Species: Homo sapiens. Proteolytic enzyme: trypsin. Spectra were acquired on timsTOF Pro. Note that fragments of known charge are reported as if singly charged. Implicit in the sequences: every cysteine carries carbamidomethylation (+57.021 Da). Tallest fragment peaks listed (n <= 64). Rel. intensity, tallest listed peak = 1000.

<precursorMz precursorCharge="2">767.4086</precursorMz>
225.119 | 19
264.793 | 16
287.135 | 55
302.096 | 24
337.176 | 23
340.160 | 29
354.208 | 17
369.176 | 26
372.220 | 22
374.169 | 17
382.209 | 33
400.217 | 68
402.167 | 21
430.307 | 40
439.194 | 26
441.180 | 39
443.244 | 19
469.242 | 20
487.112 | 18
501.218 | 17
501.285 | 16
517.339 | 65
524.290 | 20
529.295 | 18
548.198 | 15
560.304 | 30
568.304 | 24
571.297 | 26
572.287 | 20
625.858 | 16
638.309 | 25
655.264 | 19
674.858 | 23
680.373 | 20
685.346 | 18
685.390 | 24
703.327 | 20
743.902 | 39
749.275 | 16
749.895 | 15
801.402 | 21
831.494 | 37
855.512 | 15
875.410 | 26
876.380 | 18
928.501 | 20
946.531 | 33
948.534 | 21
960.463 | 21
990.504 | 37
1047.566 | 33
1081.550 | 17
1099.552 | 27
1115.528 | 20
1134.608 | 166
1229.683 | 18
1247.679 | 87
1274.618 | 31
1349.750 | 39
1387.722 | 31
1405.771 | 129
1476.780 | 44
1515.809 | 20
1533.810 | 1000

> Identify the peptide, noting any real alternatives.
{"GAGTLSTDKGESLGIK": "near certain"}

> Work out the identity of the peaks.
b4 287.135 | b5-H2O 382.209 | b5 400.217 | y4 430.307 | b6-H2O 469.242 | y5 517.339 | y10(2+) 524.290 | y13(2+) 674.858 | b15-H2O(2+) 685.346 | y7-H2O 685.390 | b8 703.327 | y8 831.494 | y9-H2O 928.501 | y9 946.531 | y10 1047.566 | y11 1134.608 | y12-H2O 1229.683 | y12 1247.679 | b14 1274.618 | b15 1387.722 | y14 1405.771 | y15 1476.780 | prec 1533.810

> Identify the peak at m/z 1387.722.
Peak m/z 1387.722 -> b15: the first 15 residues (GAGTLSTDKGESLGI), charge 1+.

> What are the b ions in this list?
b4, b5, b8, b14 and b15.

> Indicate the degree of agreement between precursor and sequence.
The calculated value is m/z 767.4096, and the resulting error is -1.3 ppm.

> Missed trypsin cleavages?
1 missed, following K9.